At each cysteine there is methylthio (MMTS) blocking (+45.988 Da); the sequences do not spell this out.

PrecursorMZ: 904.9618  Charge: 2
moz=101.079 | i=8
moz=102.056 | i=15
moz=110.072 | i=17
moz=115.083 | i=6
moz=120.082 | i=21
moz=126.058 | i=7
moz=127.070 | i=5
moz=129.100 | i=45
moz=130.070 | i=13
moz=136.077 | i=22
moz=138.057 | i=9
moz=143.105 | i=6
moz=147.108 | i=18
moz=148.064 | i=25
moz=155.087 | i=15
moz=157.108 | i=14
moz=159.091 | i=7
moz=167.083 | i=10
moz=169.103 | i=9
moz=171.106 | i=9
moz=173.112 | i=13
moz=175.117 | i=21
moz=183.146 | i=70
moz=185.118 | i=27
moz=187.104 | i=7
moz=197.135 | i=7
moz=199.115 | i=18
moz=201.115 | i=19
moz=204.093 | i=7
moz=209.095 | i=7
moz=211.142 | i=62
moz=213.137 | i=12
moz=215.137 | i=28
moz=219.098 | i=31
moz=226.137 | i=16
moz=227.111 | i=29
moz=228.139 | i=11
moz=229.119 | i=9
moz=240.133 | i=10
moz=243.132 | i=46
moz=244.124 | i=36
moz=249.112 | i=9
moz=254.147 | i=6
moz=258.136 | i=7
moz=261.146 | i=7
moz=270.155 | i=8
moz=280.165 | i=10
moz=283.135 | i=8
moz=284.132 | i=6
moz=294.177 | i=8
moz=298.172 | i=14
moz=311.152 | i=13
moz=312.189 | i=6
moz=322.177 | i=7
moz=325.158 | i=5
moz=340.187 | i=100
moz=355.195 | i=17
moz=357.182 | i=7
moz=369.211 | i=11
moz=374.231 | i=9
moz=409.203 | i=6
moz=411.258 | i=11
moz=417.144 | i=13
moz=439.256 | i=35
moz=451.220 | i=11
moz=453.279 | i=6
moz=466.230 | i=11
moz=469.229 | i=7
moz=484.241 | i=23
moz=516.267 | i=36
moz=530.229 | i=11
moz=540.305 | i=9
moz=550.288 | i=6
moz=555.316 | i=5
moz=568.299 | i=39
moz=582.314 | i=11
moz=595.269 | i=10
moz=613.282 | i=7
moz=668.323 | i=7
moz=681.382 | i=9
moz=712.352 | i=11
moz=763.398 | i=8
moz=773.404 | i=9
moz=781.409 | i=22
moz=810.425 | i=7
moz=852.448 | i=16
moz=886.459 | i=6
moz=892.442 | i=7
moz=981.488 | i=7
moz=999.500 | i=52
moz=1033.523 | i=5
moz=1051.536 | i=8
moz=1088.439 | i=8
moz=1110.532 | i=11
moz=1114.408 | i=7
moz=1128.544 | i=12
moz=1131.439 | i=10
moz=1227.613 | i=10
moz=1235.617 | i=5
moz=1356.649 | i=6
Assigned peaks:
219.098: y2 +AE
516.267: y5 +PSI
773.404: y7 +KE
999.500: y9 +PE
1128.544: y10 +E
1227.613: y11 +V
1356.649: y12 +E
243.132: b2 +LE
340.187: b3 +P
582.314: b5 +LE
681.382: b6 +V
810.425: b7 +E
981.488: y9-H2O
1110.532: y10-H2O
322.177: b3-H2O
215.137: a2
312.189: a3
355.195: internal PEK
369.211: internal PSIA
439.256: internal PLEV
469.229: internal EPLE
484.241: internal EPEK
568.299: internal PLEVE
668.323: internal PEKEPS
102.056: imm E
Candidates:
1. LEPLEVEPEKEPSIAE: 99%
Modifications: none | Formula: C80H129N17O30 | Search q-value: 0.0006 | Measured neutral mass: 1807.909 Da | Order not shown by the fragments: L1-E2, P8-E9, K10-E11, P12-I14, A15-E16

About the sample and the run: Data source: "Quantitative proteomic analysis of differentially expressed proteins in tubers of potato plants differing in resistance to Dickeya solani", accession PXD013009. The sample material stems from Solanum tuberosum. Conditions of this sample: material: tuber tissue. Cleavage enzyme: trypsin. The instrument used was Q Exactive.